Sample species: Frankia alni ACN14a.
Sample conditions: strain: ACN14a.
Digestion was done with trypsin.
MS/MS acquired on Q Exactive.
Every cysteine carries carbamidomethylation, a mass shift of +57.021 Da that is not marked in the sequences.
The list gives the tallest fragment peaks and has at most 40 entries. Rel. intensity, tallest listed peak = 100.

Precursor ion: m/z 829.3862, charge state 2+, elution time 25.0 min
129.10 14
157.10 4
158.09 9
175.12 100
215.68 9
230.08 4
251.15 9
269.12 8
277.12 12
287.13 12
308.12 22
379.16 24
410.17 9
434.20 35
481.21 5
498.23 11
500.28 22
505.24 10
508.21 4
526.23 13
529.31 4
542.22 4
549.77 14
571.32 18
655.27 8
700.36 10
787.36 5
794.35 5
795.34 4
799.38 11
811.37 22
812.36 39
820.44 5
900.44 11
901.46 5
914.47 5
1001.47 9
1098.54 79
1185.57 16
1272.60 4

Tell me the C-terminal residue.
The residue is arginine (R).

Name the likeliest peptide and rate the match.
GVGGDSSPTAEEAPVER
Est. probability: 99%

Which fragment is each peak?
a2 129.10
b2 157.10
y1-NH3 158.09
y1 175.12
internal GGD 230.08
y2-NH3 287.13
y4 500.28
b7-H2O 542.22
y10++ 549.77
y5 571.32
y6 700.36
y8 900.44
y9 1001.47
y10 1098.54
y11 1185.57
y12 1272.60